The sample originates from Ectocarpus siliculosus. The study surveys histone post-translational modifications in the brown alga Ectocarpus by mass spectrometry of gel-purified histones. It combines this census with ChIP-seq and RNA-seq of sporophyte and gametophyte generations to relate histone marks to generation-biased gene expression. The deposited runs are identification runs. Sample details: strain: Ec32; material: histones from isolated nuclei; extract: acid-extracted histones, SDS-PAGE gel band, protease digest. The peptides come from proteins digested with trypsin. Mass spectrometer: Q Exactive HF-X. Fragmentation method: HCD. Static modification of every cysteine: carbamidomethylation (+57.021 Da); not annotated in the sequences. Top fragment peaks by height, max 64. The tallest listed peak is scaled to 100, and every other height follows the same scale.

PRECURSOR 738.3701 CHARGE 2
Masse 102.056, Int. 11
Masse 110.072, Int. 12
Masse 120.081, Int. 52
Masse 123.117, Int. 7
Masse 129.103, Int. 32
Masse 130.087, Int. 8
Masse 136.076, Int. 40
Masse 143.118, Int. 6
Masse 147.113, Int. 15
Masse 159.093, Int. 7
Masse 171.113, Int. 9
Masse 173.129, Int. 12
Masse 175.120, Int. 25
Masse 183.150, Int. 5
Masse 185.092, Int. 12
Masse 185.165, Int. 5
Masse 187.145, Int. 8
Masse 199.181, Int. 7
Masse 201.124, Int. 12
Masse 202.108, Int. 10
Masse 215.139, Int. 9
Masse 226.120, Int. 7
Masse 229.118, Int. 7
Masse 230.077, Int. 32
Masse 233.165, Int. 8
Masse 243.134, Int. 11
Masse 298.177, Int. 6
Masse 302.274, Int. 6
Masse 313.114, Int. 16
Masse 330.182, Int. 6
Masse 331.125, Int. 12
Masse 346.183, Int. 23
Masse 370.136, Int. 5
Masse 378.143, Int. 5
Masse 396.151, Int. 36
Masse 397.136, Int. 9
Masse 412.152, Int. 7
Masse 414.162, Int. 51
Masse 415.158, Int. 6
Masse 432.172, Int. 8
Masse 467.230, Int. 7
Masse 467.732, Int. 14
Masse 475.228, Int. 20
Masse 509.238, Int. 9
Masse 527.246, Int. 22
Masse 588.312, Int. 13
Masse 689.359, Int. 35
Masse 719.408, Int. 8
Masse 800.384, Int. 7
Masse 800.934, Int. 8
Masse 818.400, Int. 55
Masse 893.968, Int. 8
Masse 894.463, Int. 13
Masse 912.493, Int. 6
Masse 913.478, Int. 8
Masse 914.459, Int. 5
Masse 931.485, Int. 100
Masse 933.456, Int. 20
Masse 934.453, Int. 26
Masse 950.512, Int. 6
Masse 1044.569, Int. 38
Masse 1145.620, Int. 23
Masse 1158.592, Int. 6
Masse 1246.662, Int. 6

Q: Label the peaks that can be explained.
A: 175.120 y_1 +R, 346.183 y_3 +GN, 475.228 y_4 +E, 588.312 y_5 +L, 689.359 y_6 +T, 818.400 y_7 +E, 931.485 y_8 +L, 1044.569 y_9 +I, 1145.620 y_10 +T, 1246.662 y_11 +T, 230.077 b_2 +DN, 331.125 b_3 +T, 432.172 b_4 +T, 800.384 y_7-H2O, 913.478 y_8-H2O, 914.459 y_8-NH3, 313.114 b_3-H2O, 414.162 b_4-H2O, 527.246 b_5-H2O, 187.145 int(TI-CO), 215.139 int(TI), 243.134 int(LE), 102.056 E immonium

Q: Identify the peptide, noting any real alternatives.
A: DNTTILETLEGNR
Chance of being right: 99%